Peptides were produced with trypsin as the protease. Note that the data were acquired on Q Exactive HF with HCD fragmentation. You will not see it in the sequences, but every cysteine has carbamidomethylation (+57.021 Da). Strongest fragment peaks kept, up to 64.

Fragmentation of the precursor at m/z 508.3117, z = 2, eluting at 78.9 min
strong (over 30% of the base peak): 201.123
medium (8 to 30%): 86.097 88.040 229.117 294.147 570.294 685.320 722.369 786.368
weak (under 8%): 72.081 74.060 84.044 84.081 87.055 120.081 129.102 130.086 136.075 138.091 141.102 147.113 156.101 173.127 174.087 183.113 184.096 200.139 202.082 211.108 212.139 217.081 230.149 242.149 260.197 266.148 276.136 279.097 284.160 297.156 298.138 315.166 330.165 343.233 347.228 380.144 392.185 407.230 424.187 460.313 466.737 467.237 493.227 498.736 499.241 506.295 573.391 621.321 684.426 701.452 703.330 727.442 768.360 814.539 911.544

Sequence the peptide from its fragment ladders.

In neutral form, the 2+ precursor at m/z 508.3117 has a mass of 1014.609 Da.

We read the y series from the C-terminus, starting from water plus a proton (19.018):
y1 147.113: +128.095 = K
y2 260.197: +113.084 = L/I
y3 347.228: +87.031 = S
y4 460.313: +113.085 = L/I
y5 573.391: +113.078 = L/I
y6 701.452: +128.061 = Q
y7 814.539: +113.087 = L/I
Taking the last y ion from MH+ leaves 201.08 = a gap (could be N + S, in either order)

Series: b; read from: N-terminus; start: a proton (1.007):
b2 202.082: +201.075 = a gap (could be N + S, in either order)
b3 315.166: +113.084 = L/I

Partial sequence: {201.075}LQLLSLK. Any L could be I.

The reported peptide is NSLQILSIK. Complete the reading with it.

201.075 = NS (calculated 201.075)
The peptide's calculated mass is 1014.607 Da.

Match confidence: almost certain, 99%
Assignments:
immonium Q-NH3 84.044
immonium K-NH3 84.081
immonium L/I 86.097
a1 87.055
y1-H2O 129.102
y1-NH3 130.086
y1 147.113
a2 174.087
b2 202.082
y2 260.197
b3-H2O 297.156
b3-NH3 298.138
b3 315.166
y3 347.228
y4 460.313
y5 573.391
y6-NH3 684.426
y6 701.452
y7 814.539